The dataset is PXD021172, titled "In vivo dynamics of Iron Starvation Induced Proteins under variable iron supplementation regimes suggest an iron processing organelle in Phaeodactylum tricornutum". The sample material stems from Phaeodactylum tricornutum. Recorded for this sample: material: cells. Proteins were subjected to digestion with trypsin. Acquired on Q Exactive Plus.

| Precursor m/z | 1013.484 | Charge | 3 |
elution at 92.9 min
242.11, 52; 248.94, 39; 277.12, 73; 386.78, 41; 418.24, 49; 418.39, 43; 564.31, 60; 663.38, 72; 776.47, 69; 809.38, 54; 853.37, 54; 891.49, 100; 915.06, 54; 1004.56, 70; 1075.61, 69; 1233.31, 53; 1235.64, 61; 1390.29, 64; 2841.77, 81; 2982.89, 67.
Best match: GDPPAGQETWTATEGGFTC[Carbamidomethyl]ALDLVEFIR
Assignment confidence: fairly confident, 90%
Competing matches: nothing close
Formula: C134H200N34O45S | Protein: Methylenetetrahydrofolate reductase (NAD(P)H) (PTTT1_LOCUS32316, A0A8J9SQI1) | Protein's organism: Phaeodactylum tricornutum | Observed mass: 3037.430 Da | Residues the ladder does not order: G1-T9, W10-T18, A20-L21, E25-R28
Assignments:
242.11	a3
277.12	int EF
418.24	y3-NH3
564.31	y4
663.38	y5
776.47	y6
853.37	b9
891.49	y7
1075.61	y9
1235.64	y10